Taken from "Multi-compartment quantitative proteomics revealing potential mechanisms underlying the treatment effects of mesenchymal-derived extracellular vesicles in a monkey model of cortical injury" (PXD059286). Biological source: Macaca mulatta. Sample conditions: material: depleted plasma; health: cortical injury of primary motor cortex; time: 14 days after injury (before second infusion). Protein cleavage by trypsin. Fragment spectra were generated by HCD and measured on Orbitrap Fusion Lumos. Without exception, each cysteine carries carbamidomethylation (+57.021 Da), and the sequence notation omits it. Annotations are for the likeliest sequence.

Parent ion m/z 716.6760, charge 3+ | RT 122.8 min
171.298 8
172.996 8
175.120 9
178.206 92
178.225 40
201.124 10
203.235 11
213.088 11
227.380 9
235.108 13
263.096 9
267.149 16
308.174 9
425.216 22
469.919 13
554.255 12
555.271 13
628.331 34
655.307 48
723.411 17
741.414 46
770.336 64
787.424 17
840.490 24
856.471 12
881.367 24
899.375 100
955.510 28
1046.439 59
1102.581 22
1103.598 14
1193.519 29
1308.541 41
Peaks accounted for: y1 175.120 | y3 425.216 | y4 554.255 | y5 655.307 | y6 770.336 | y7 899.375 | y8 1046.439 | y9 1193.519 | y10 1308.541 | b6 628.331 | b7 741.414 | b8 840.490 | b9 955.510 | b10 1102.581 | y7-18 881.367 | b7-18 723.411
Proposed peptides: {"TKDSPVLVDFFEDTESYR": "99%"}
Modified residues: none; Monoisotopic mass: 2147.0059 Da; Error: +0.1 ppm; Matched intensity: 66%; Bonds covered: 11 of 17; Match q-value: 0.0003; Protein match: Histidine-rich glycoprotein (EGK_11809, G7MJ28); Position in protein: 138-155; Measured neutral mass: 2147.006 Da; Termini: one end was not made by the enzyme; Order not shown by the fragments: T1-V6, S16-Y17